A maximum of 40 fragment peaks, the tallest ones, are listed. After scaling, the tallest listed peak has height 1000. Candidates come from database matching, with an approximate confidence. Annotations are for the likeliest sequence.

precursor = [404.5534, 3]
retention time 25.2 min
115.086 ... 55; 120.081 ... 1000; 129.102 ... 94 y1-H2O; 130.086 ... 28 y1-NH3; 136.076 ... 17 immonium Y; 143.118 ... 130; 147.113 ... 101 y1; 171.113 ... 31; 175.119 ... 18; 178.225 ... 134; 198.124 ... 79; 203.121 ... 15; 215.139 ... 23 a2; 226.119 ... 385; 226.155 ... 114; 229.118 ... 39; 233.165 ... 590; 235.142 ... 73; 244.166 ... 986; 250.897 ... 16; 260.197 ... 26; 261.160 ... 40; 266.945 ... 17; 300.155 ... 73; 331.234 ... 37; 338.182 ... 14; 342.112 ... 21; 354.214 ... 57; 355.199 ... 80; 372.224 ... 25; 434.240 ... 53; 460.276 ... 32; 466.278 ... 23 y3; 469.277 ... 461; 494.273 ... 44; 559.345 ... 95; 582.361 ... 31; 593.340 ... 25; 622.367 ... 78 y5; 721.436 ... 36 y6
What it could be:
#1 LETM(ox)VGVYRK [90%]
PTMs: oxidation on M4
Elemental formula: C53H90N14O16S
Calculated mass: 1210.6380 Da
Matched intensity: 8%
Bond coverage: 4 of 9
Order taken from the database: L1-M4, G6-V7, Y8-R9

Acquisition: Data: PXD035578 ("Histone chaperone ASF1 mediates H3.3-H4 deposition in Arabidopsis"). The sample comes from Arabidopsis thaliana. Recorded for this sample: strain: Col-0; method: IP-MS, 140 min gradient, Orbitrap. Enzyme: trypsin. The spectra were recorded with HCD fragmentation.